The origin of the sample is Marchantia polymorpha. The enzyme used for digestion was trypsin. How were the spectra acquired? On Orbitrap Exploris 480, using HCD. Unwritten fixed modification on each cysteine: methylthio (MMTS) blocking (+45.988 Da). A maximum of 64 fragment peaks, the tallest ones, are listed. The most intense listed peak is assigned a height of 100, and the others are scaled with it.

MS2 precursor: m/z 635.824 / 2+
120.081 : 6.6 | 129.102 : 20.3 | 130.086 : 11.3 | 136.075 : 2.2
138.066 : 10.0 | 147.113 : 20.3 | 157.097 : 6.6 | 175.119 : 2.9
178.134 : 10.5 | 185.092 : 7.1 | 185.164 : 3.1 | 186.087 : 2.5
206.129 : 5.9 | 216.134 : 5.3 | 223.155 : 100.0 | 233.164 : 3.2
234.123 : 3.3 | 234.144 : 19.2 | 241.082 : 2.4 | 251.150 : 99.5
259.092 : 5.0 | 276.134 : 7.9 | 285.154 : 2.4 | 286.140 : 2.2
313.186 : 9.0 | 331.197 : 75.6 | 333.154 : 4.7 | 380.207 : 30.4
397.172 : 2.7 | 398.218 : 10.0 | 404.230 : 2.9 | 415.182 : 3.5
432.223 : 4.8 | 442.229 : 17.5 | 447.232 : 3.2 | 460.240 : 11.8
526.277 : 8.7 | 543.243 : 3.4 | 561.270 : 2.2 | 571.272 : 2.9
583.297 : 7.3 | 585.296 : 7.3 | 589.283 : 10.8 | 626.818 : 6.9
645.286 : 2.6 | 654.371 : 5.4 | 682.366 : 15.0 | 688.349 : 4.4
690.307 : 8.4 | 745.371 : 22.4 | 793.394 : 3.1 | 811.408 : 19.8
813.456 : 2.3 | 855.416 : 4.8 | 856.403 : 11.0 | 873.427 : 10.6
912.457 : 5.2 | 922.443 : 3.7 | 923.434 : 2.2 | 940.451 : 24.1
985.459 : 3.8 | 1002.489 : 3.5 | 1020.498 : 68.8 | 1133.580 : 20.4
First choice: HLFQGVEEPSK
Reliability: 0.99
Not ruled out: -
PTMs: none | Calculated mass: 1269.6354 Da | Share of listed intensity explained: 90% | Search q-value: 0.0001 | From protein: Putative rRNA methyltransferase (AXG93_1774s1070, A0A176W1Q6) | Residues: 243-253 | Measured neutral mass: 1269.633 Da | Order not shown by the fragments: none
Interpreted peaks:
m/z 120.081: Imm-F
m/z 129.102: y_1-18
m/z 130.086: y_1-17
m/z 147.113: y_1
m/z 157.097: GV internal
m/z 185.092: PS internal
m/z 186.087: QG internal
m/z 216.134: y_2-18
m/z 223.155: a_2
m/z 234.144: y_2
m/z 241.082: EE-18 internal
m/z 251.150: b_2
m/z 259.092: EE internal
m/z 276.134: FQ internal
m/z 285.154: QGV internal
m/z 286.140: y_5-18^2
m/z 313.186: y_3-18
m/z 331.197: y_3
m/z 333.154: FQG internal
m/z 380.207: b_3-18
m/z 398.218: b_3
m/z 415.182: GVEE internal
m/z 432.223: FQGV internal
m/z 442.229: y_4-18
m/z 460.240: y_4
m/z 526.277: b_4
m/z 571.272: y_5-18
m/z 583.297: b_5
m/z 589.283: y_5
m/z 626.818: precursor-18^2
m/z 654.371: a_6
m/z 682.366: b_6
m/z 688.349: y_6
m/z 745.371: y_7
m/z 793.394: b_7-18
m/z 811.408: b_7
m/z 855.416: y_8-18
m/z 856.403: y_8-17
m/z 873.427: y_8
m/z 912.457: a_8
m/z 922.443: b_8-18
m/z 940.451: b_8
m/z 1002.489: y_9-18
m/z 1020.498: y_9
m/z 1133.580: y_10